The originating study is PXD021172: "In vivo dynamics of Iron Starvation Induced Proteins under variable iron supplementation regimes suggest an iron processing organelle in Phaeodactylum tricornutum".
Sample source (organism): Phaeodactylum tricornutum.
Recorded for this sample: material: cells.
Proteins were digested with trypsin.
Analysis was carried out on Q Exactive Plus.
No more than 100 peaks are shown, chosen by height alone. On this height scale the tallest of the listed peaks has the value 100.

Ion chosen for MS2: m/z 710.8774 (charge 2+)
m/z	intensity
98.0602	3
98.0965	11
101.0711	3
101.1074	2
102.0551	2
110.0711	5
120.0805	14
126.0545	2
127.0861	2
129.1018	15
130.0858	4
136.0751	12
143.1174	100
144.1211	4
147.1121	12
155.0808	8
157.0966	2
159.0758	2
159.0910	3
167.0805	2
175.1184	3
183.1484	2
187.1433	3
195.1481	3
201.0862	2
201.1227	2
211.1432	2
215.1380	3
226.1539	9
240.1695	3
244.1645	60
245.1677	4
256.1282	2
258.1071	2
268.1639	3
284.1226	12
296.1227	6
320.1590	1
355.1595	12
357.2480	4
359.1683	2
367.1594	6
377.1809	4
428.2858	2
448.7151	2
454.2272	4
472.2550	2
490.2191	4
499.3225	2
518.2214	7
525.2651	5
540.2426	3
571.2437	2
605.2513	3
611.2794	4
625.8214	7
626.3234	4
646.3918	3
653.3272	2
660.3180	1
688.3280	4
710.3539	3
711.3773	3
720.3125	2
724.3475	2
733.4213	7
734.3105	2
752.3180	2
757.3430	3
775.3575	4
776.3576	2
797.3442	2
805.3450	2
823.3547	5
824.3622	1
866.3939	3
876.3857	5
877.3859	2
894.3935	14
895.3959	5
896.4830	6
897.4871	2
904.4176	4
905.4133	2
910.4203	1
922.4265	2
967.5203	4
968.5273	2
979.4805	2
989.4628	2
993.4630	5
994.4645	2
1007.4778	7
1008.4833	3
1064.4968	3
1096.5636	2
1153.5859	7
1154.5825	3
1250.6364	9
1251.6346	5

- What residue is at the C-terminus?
  K = lysine.

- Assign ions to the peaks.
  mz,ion
101.1074,imm. K
102.0551,imm. E
120.0805,imm. F
127.0861,int PG-CO
129.1018,y1-H2O
130.0858,y1-NH3
136.0751,imm. Y
143.1174,a1
144.1211,a1+i
147.1121,y1
155.0808,int PG
183.1484,int IP-CO
201.0862,int EA
211.1432,int IP
226.1539,y2-H2O
240.1695,a2
244.1645,y2
245.1677,y2+i
258.1071,int GEA
268.1639,b2
284.1226,int PGE
355.1595,int PGEA
357.2480,y3
377.1809,int SFAA
428.2858,y4
454.2272,b4
499.3225,y5
518.2214,int PGEAY
525.2651,b5
605.2513,int PGEAYS
625.8214,y12²⁺
626.3234,y12²⁺+i
646.3918,y6
688.3280,b6
733.4213,y7
757.3430,b7-H2O
775.3575,b7
776.3576,b7+i
896.4830,y8
897.4871,y8+i
904.4176,b8-H2O
905.4133,b8-H2O+i
922.4265,b8
967.5203,y9
968.5273,y9+i
993.4630,b9
994.4645,b9+i
1064.4968,b10
1096.5636,y10
1153.5859,y11
1154.5825,y11+i
1250.6364,y12
1251.6346,y12+i

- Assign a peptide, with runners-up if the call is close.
  [Carbamidomethyl]-IPGEAYSFAAIPK
Match confidence: 0.90

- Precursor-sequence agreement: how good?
  The mass error is +0.3 ppm, as the calculated m/z is 710.8772.

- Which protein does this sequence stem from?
  Protein fucoxanthin chlorophyll a/c protein (PTTT1_LOCUS15975, A0A8J9X5E0), residues 92 to 104.

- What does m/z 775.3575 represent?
  m/z 775.3575 = b7; the first 7 residues (IPGEAYS), charge 1+.